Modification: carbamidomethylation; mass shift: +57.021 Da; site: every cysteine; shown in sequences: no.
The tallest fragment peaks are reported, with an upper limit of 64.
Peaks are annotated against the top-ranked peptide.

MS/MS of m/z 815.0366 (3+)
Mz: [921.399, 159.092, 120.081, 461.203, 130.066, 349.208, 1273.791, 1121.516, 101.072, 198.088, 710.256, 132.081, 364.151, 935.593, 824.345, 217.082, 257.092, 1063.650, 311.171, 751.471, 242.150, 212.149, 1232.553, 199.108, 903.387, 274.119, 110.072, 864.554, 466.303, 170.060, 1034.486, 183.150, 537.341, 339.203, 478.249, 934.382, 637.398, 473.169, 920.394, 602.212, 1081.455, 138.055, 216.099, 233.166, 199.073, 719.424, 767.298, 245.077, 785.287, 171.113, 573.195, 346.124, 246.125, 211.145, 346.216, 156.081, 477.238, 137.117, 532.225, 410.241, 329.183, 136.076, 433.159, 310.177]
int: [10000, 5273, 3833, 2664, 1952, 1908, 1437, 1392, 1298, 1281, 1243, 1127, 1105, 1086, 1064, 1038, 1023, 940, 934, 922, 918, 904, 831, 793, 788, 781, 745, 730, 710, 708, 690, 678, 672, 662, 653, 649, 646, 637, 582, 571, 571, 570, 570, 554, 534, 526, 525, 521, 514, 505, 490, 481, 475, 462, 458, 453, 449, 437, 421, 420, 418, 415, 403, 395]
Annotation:
- 212.15: y2
- 349.21: y3
- 478.25: y4
- 824.35: y7
- 921.40: y8
- 461.20: y8^2
- 1034.49: y9
- 1121.52: y10
- 274.12: b2
- 934.38: b8
- 1081.46: b9
- 137.12: y1-H2O
- 903.39: y8-H2O
- 1232.55: y11-NH3
- 246.13: a2
- 183.15: internal LP-CO
- 198.09: internal QS-H2O
- 199.07: internal TD-H2O
- 211.15: internal LP
- 216.10: internal QS
- 217.08: internal TD
- 242.15: internal IQ
- 245.08: internal DE
- 311.17: internal IQS-H2O
- 329.18: internal IQS
- 346.12: internal TDE
- 364.15: internal SEF
- 433.16: internal STDE
- 477.24: internal SEFI
- 573.20: internal PGCEE
- 710.26: internal PGCEEH
- 101.07: imm Q
- 110.07: imm H
- 120.08: imm F
- 159.09: imm W
Match: WSTDEVSEFIQSLPGCEEHGK[Label:13C(6)15N(2)]
Match confidence: 99%
Molecular formula: C99[13C]6H155N25[15N]2O38S
Monoisotopic mass: 2442.0889 Da
Mass error: -0.4 ppm
Share of listed intensity explained: 69%
Backbone bonds with an ion: 10 of 20
Source protein: Lethal(3)malignant brain tumor-like protein 3 (L3MBTL3, Q96JM7)
Species: Homo sapiens
Stretches of unproven order: W1-S2, T3-E8, I10-Q11, G15-E17, G20-K21

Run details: Sample source (organism): Homo sapiens. Sample conditions: strain: HEK293T; material: nuclear extract pull-down; extract: mononucleosome pull-down, in-gel digest; bait: H2AK119ub1 mononucleosome and unmodified H2A mononucleosome mixed. Digest: trypsin. Which instrument and fragmentation? Q Exactive and HCD.